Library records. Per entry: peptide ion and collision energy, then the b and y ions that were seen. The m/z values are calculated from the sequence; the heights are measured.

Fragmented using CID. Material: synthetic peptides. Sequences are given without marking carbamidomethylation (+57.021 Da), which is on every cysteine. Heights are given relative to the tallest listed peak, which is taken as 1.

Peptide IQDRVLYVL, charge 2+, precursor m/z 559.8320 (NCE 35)
BEGIN PEAKS
• 231.170=0.10 "y_2"
• 242.150=0.02 "b_2"
• 306.677=0.01 "b_5^2+"
• 357.177=0.01 "b_3"
• 363.219=0.01 "b_6^2+"
• 381.747=0.01 "y_6^2+"
• 394.234=0.09 "y_3"
• 439.261=0.01 "y_7^2+"
• 444.751=0.19 "b_7^2+"
• 494.285=1.00 "b_8^2+"
• 503.290=0.02 "y_8^2+"
• 507.318=0.02 "y_4"
• 513.278=0.01 "b_4"
• 606.386=0.01 "y_5"
• 612.346=0.03 "b_5"
• 725.430=0.20 "b_6"
• 762.487=0.01 "y_6"
• 877.514=0.05 "y_7"
• 888.494=0.31 "b_7"
• 987.562=0.09 "b_8"
• 1005.573=0.01 "y_8"
END PEAKS

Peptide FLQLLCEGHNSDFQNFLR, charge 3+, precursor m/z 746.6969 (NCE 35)
BEGIN PEAKS
• 261.160=0.14 "b_2"
• 288.203=0.03 "y_2"
• 339.190=0.03 "y_5^2+"
• 389.218=0.15 "b_3"
• 412.724=0.04 "y_6^2+"
• 435.271=0.05 "y_3"
• 470.238=0.01 "y_7^2+"
• 502.302=0.16 "b_4"
• 549.314=0.12 "y_4"
• 549.774=0.12 "b_9^2+"
• 615.386=0.23 "b_5"
• 639.305=0.12 "y_10^2+"
• 650.311=0.10 "b_11^2+"
• 667.815=0.21 "y_11^2+"
• 677.373=0.11 "y_5"
• 707.825=0.16 "b_12^2+"
• 732.337=0.19 "y_12^2+"
• 775.417=0.04 "b_6"
• 781.359=0.06 "b_13^2+"
• 812.352=0.70 "y_13^2+"
• 824.441=0.16 "y_6"
• 845.388=0.12 "b_14^2+"
• 868.894=0.81 "y_14^2+"
• 902.410=0.07 "b_15^2+"
• 904.460=0.09 "b_7"
• 925.436=1.00 "y_15^2+"
• 939.468=0.08 "y_7"
• 961.481=0.03 "b_8"
• 975.944=0.08 "b_16^2+"
• 989.465=0.93 "y_16^2+"
• 1026.500=0.06 "y_8"
• 1032.486=0.09 "b_17^2+"
• 1046.007=0.11 "y_17^2+"
• 1098.540=0.01 "b_9"
• 1140.543=0.03 "y_9"
• 1299.615=0.01 "b_11"
• 1334.624=0.01 "y_11"
• 1414.642=0.02 "b_12"
• 1463.666=0.01 "y_12"
• 1561.710=0.01 "b_13"
• 1803.812=0.01 "b_15"
END PEAKS

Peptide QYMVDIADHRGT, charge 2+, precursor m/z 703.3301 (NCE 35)
BEGIN PEAKS
• 292.129=0.10 "b_2"
• 328.659=0.02 "y_6^2+"
• 333.188=0.09 "y_3"
• 385.201=0.10 "y_7^2+"
• 423.170=0.21 "b_3"
• 442.715=0.12 "y_8^2+"
• 470.247=1.00 "y_4"
• 492.249=0.10 "y_9^2+"
• 522.238=0.08 "b_4"
• 537.240=0.03 "b_9^2+"
• 557.769=0.29 "y_10^2+"
• 585.274=0.43 "y_5"
• 615.290=0.21 "b_10^2+"
• 637.265=0.12 "b_5"
• 639.301=0.19 "y_11^2+"
• 643.801=0.42 "b_11^2+"
• 656.311=0.65 "y_6"
• 750.349=0.07 "b_6"
• 769.395=0.61 "y_7"
• 821.386=0.06 "b_7"
• 884.422=0.65 "y_8"
• 936.413=0.14 "b_8"
• 983.490=0.37 "y_9"
• 1073.472=0.04 "b_9"
• 1114.531=0.32 "y_10"
• 1229.573=0.01 "b_10"
• 1277.594=0.01 "y_11"
• 1286.595=0.01 "b_11"
END PEAKS

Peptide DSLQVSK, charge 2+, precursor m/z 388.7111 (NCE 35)
BEGIN PEAKS
• 147.113=0.15 "y_1"
• 203.066=0.38 "b_2"
• 231.140=0.01 "y_4^2+"
• 234.145=0.41 "y_2"
• 287.682=0.14 "y_5^2+"
• 316.150=0.11 "b_3"
• 331.198=0.07 "y_6^2+"
• 333.213=0.42 "y_3"
• 444.209=0.17 "b_4"
• 461.272=0.73 "y_4"
• 543.277=0.17 "b_5"
• 574.356=1.00 "y_5"
• 630.309=0.14 "b_6"
• 661.388=0.02 "y_6"
END PEAKS

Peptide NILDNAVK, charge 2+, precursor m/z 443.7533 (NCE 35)
BEGIN PEAKS
• 147.113=0.02 "y_1"
• 216.134=0.01 "y_4^2+"
• 228.134=0.30 "b_2"
• 246.181=0.01 "y_2"
• 273.648=0.01 "y_5^2+"
• 317.218=0.01 "y_3"
• 330.190=0.02 "y_6^2+"
• 341.218=0.07 "b_3"
• 386.732=0.04 "y_7^2+"
• 431.261=0.01 "y_4"
• 456.245=0.01 "b_4"
• 546.288=0.11 "y_5"
• 570.288=0.01 "b_5"
• 641.325=0.01 "b_6"
• 659.372=1.00 "y_6"
• 740.394=0.02 "b_7"
• 772.456=0.01 "y_7"
END PEAKS

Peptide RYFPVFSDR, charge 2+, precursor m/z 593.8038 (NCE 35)
BEGIN PEAKS
• 175.119=0.18 "y_1"
• 282.650=0.01 "b_4^2+"
• 290.146=0.02 "y_2"
• 312.161=0.01 "y_5^2+"
• 320.172=0.02 "b_2"
• 332.184=0.01 "b_5^2+"
• 377.178=0.02 "y_3"
• 405.719=0.01 "b_6^2+"
• 434.222=0.01 "y_7^2+"
• 449.235=0.01 "b_7^2+"
• 467.240=0.12 "b_3"
• 515.753=0.01 "y_8^2+"
• 524.246=0.04 "y_4"
• 564.293=0.06 "b_4"
• 623.315=0.01 "y_5"
• 663.361=0.23 "b_5"
• 720.367=0.18 "y_6"
• 810.430=0.18 "b_6"
• 867.436=0.18 "y_7"
• 897.462=0.07 "b_7"
• 1012.489=1.00 "b_8"
• 1030.499=0.32 "y_8"
END PEAKS

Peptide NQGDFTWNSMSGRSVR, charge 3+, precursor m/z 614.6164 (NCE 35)
BEGIN PEAKS
• 175.119=0.01 "y_1"
• 181.113=0.01 "y_3^2+"
• 243.109=0.05 "b_2"
• 259.164=0.01 "y_4^2+"
• 274.187=0.01 "y_2"
• 287.675=0.01 "y_5^2+"
• 300.130=0.01 "b_3"
• 331.191=0.01 "y_6^2+"
• 361.219=0.01 "y_3"
• 415.157=0.01 "b_4"
• 440.227=0.02 "y_8^2+"
• 497.248=0.04 "y_9^2+"
• 517.320=0.01 "y_4"
• 562.226=0.01 "b_5"
• 574.342=0.01 "y_5"
• 590.288=0.08 "y_10^2+"
• 640.812=0.08 "y_11^2+"
• 661.374=0.01 "y_6"
• 663.273=0.01 "b_6"
• 714.346=0.11 "y_12^2+"
• 741.315=0.01 "b_13^2+"
• 771.860=0.10 "y_13^2+"
• 792.414=0.01 "y_7"
• 800.370=1.00 "y_14^2+"
• 834.365=0.01 "b_15^2+"
• 849.353=0.01 "b_7"
• 864.400=0.01 "y_15^2+"
• 879.447=0.01 "y_8"
• 963.396=0.01 "b_8"
• 993.489=0.01 "y_9"
• 1050.427=0.01 "b_9"
• 1268.500=0.01 "b_11"
• 1325.521=0.01 "b_12"
• 1427.685=0.01 "y_12"
END PEAKS

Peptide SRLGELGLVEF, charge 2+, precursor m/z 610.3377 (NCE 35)
BEGIN PEAKS
• 166.086=0.01 "y_1"
• 244.140=0.03 "b_2"
• 272.148=0.01 "b_5^2+"
• 295.129=0.17 "y_2"
• 357.201=0.01 "b_7^2+"
• 357.224=0.01 "b_3"
• 394.197=0.11 "y_3"
• 413.743=0.07 "b_8^2+"
• 414.246=0.07 "b_4"
• 463.277=0.22 "b_9^2+"
• 507.281=0.02 "y_4"
• 527.798=0.76 "b_10^2+"
• 543.289=0.10 "b_5"
• 564.303=0.07 "y_5"
• 656.373=0.14 "b_6"
• 677.387=0.07 "y_6"
• 713.394=0.05 "b_7"
• 806.429=0.01 "y_7"
• 826.478=0.41 "b_8"
• 863.451=0.01 "y_8"
• 925.547=1.00 "b_9"
• 976.535=0.05 "y_9"
• 1054.589=0.18 "b_10"
END PEAKS